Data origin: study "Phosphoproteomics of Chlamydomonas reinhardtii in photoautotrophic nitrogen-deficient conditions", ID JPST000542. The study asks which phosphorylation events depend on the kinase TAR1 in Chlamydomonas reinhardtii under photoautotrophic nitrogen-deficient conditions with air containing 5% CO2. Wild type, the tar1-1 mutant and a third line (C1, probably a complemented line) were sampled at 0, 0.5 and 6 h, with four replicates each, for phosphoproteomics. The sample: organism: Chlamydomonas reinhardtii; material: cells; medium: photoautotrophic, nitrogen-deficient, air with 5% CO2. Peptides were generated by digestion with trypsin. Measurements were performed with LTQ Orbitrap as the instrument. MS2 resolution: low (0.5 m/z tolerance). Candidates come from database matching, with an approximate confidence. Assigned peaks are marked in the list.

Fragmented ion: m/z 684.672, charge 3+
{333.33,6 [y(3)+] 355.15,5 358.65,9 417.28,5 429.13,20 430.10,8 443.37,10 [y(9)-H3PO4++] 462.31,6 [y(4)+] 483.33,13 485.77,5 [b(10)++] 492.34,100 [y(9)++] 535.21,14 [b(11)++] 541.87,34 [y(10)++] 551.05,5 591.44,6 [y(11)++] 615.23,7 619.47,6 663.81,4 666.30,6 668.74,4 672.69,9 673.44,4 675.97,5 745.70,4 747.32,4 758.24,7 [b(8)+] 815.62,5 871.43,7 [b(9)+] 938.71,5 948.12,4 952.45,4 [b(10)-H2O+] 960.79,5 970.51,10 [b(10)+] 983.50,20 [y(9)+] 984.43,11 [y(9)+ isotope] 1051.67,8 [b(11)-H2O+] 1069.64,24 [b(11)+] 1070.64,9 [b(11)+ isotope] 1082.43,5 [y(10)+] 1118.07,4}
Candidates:
1. LSDASLGNIVVPSGS[Phospho]LETGR (about even)
2. LSDASLGNIVVPS[Phospho]GSLETGR (about even)
Positional isomers that this scan does not fully resolve.